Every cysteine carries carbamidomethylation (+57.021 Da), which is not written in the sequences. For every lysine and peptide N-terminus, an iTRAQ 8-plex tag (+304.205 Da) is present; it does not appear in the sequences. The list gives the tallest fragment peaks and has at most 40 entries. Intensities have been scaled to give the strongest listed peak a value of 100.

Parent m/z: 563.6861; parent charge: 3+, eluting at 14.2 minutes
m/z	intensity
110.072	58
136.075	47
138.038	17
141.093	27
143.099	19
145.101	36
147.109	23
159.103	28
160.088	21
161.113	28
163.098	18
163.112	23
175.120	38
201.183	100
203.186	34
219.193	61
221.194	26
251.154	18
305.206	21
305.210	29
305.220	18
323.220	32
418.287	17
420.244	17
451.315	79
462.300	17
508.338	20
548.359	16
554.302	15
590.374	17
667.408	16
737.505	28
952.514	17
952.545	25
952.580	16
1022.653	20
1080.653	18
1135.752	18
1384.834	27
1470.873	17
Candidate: KWVIHIER
Estimated probability: 99%
PTMs: only the fixed ones
Molecular formula: C65[13C]14H129N21[15N]2O17
Theoretical neutral mass: 1688.0347 Da
Precursor error: +1.0 ppm
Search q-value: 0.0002
Observed mass: 1688.036 Da
Peak labels: imm H 110.072, y1 175.120, whole tag 305.210, b1 737.505, y7 952.545, b3 1022.653, b4 1135.752, b2++ 462.300, y4 554.302

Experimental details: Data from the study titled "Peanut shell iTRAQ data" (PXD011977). Origin (species): Arachis hypogaea. Sample conditions: run type: fraction series; material: shell; extract: high-pH reversed-phase peptide fraction; itraq channels: mixed treatment conditions. enzyme=trypsin. Measurements were performed with TripleTOF 5600 as the instrument.